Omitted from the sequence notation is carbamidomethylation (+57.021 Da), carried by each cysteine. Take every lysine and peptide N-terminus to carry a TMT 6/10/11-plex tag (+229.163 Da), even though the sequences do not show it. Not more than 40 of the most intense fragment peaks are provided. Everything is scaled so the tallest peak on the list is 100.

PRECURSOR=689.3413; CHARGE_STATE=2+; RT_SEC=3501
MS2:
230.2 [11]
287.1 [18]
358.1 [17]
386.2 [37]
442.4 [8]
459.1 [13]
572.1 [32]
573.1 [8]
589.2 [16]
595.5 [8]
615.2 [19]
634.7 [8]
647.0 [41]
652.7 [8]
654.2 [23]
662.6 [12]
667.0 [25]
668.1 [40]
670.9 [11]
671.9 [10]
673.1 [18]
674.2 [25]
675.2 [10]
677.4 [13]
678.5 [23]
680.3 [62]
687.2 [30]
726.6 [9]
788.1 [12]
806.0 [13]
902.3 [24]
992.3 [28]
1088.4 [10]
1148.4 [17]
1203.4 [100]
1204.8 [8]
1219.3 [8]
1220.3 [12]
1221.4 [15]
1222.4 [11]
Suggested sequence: GVWDTNWDR - high, 99%
PTMs: only the fixed ones
Chemical formula: C59[13C]4H89N16[15N]O18
Bonds covered: 7 of 8
From protein: Serine/threonine-protein phosphatase PGAM5, mitochondrial (Pgam5, Q8BX10)
Neutral mass: 1376.668 Da
Order taken from the database: T5-N6
Annotated peaks: 1203.4 b(8); 680.3 precursor-18(2+); 386.2 b(2); 572.1 b(3); 687.2 b(4); 992.3 y(7); 674.2 y(5)-17; 902.3 b(6); 673.1 y(5)-18; 287.1 b(1); 358.1 a(2); 459.1 y(3)-17; 788.1 b(5) or y(6)-18; 1088.4 b(7); 675.2 y(5)-17 13C

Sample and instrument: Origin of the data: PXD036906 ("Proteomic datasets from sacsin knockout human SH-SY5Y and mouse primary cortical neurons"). The sample comes from Mus musculus. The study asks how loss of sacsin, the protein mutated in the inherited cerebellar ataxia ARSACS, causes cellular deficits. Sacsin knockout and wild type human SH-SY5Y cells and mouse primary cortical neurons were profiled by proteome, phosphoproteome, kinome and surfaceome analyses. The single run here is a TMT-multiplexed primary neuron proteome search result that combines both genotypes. The proteins had been digested by trypsin. Acquired with CID fragmentation. Fragments were measured at unit resolution, so match them within 0.5 m/z.